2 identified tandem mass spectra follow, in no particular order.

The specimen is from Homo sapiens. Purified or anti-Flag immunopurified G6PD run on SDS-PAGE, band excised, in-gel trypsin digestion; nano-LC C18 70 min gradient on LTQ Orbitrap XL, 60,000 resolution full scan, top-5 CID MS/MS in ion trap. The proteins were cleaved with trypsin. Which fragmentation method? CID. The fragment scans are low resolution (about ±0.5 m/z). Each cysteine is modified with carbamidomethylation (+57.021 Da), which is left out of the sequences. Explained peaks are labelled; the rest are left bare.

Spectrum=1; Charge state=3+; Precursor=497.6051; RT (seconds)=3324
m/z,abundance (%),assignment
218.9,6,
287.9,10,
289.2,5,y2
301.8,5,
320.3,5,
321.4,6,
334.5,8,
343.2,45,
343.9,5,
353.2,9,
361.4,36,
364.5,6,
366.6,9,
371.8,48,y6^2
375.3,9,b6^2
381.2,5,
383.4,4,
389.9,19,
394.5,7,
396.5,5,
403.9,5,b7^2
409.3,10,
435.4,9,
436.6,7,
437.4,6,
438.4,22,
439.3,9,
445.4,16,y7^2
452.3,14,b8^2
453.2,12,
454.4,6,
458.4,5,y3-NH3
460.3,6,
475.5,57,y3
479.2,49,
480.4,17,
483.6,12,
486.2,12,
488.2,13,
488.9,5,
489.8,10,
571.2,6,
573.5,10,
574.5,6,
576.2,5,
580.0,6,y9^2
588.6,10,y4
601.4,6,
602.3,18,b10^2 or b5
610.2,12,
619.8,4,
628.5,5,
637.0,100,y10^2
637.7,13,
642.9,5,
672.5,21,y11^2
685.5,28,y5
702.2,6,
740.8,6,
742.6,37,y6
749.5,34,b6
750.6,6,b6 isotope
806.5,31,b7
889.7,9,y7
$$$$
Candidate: FANRIFGPIWNR
Confidence: confident

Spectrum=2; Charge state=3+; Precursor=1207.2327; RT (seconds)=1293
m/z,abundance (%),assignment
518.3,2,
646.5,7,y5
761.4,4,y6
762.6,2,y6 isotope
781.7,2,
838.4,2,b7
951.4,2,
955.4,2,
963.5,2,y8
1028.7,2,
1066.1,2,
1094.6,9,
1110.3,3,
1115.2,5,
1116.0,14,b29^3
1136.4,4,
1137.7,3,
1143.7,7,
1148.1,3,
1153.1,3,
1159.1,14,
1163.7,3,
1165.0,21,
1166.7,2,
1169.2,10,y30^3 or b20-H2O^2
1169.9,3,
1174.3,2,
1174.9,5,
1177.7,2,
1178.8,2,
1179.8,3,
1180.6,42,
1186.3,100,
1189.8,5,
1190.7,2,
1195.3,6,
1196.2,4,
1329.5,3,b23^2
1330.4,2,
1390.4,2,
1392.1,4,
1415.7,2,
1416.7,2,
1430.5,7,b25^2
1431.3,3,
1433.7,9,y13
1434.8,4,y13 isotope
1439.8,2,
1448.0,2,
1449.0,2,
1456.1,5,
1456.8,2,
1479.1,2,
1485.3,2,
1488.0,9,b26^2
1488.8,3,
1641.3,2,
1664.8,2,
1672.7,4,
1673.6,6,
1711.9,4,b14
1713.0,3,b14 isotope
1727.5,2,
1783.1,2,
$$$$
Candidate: DVMQNHLLQM[+15.9949]LCLVAM[+15.9949]EKPASTNSDDVRDEK
Confidence: probable